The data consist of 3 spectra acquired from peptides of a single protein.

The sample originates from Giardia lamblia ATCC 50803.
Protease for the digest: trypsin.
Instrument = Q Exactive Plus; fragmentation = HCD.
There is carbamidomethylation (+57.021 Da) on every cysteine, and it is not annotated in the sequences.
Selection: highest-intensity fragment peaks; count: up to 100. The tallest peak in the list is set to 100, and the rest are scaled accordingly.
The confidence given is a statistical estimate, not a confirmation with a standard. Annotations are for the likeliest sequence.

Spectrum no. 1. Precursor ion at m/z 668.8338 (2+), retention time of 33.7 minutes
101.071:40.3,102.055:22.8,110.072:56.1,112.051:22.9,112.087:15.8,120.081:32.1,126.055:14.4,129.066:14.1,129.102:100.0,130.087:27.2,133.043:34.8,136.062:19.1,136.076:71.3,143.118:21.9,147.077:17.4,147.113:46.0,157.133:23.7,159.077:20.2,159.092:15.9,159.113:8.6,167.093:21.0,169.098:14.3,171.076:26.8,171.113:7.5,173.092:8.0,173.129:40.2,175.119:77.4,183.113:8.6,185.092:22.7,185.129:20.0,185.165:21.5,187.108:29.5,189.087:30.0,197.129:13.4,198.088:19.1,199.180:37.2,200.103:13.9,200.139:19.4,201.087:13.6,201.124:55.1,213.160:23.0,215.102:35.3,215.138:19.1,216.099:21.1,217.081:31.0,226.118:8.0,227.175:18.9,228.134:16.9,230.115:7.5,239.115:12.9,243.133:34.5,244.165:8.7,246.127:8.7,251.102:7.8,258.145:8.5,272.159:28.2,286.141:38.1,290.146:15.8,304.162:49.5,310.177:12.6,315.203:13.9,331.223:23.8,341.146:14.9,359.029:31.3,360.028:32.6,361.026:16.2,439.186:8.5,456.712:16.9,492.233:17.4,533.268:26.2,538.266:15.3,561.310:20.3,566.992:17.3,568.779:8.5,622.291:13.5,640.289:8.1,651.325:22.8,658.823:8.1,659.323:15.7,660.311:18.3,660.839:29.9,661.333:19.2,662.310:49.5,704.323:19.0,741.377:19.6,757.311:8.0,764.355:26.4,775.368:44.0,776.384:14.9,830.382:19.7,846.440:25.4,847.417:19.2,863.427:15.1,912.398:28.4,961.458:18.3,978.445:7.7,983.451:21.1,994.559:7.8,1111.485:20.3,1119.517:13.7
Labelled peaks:
* 102.06 = imm(E)
* 112.09 = imm(R-NH3)
* 120.08 = imm(F)
* 173.13 = a_2
* 175.12 = y_1
* 183.11 = b_2-H2O
* 201.12 = b_2
* 244.17 = a_3
* 272.16 = b_3
* 331.22 = y_2
* 561.31 = y_4
* 568.78 = y_10²⁺
* 659.32 = y_5-NH3
* 660.31 = prec-NH3²⁺
* 661.33 = b_7
* 830.38 = y_7-NH3
* 847.42 = y_7
* 1119.52 = y_10-NH3
Possible identities: {"SLAAFGNDTERR": "secure"}

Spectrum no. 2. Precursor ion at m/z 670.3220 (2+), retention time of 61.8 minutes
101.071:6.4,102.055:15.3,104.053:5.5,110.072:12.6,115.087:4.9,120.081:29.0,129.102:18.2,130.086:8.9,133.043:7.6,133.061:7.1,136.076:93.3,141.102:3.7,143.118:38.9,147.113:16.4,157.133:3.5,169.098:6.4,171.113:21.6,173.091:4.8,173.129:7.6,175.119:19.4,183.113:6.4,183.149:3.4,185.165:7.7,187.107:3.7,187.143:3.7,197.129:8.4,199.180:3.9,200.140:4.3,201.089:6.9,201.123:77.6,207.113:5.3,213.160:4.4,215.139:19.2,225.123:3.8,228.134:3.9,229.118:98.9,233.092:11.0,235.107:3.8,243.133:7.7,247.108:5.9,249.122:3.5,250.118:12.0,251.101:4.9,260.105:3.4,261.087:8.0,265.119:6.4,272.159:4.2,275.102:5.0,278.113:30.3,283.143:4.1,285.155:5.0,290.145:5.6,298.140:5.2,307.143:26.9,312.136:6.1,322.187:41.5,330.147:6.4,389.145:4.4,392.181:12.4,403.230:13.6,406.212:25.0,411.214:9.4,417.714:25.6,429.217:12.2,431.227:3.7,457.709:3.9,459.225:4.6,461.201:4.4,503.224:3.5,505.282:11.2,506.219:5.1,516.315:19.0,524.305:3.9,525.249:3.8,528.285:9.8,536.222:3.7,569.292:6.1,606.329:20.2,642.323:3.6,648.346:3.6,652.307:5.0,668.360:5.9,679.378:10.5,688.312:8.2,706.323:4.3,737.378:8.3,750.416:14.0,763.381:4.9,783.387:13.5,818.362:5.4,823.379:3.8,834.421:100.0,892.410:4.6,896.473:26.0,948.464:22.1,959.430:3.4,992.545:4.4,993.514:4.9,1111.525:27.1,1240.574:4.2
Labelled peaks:
* 102.06 = imm(E)
* 104.05 = imm(M)
* 129.10 = y_1-H2O
* 130.09 = y_1-NH3
* 133.04 = imm(C(cam))
* 136.08 = imm(Y)
* 147.11 = y_1
* 201.12 = a_2
* 229.12 = b_2
* 250.12 = int YN-CO
* 260.11 = int VC
* 278.11 = int YN
* 307.14 = y_2
* 312.14 = int PMT-H2O
* 330.15 = int PMT
* 392.18 = b_3
* 406.21 = y_3
* 417.71 = y_7²⁺
* 429.22 = int PMTV
* 505.28 = y_4
* 506.22 = b_4
* 528.29 = int PMTVV
* 606.33 = y_5
* 688.31 = int PMTVVC
* 834.42 = y_7
* 948.46 = y_8
* 1111.53 = y_9
* 1240.57 = y_10
Possible identities: {"VEYNPMTVVCK": "secure"}

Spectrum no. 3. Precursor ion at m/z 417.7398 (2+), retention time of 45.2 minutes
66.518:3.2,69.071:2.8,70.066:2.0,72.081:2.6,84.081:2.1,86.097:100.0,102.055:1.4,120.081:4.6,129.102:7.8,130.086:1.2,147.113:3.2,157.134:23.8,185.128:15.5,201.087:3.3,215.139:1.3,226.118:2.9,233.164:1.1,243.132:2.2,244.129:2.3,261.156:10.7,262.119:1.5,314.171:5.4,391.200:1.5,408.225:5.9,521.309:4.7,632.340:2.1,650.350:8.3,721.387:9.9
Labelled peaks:
* 84.08 = imm(K-NH3)
* 86.10 = imm(L/I)
* 102.06 = imm(E)
* 120.08 = imm(F)
* 129.10 = y_1-H2O
* 130.09 = y_1-NH3
* 147.11 = y_1
* 157.13 = a_2
* 185.13 = b_2
* 201.09 = int AE
* 215.14 = int EL-CO
* 243.13 = int EL
* 244.13 = y_2-NH3
* 261.16 = y_2
* 262.12 = int FN
* 314.17 = b_3
* 391.20 = y_3-NH3
* 408.23 = y_3
* 521.31 = y_4
* 632.34 = y_5-H2O
* 650.35 = y_5
* 721.39 = y_6
Possible identities: {"IAELFNK": "secure"}

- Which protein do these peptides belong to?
  Acyl-CoA synthetase (GL50803_0086511, A0A644F3M5, Giardia intestinalis).

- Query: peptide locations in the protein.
  VEYNPMTVVCK (318-328), SLAAFGNDTERR (426-437), IAELFNK (753-759).

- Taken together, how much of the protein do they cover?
  The peptides cover 30 of the 902 residues, i.e. 3%.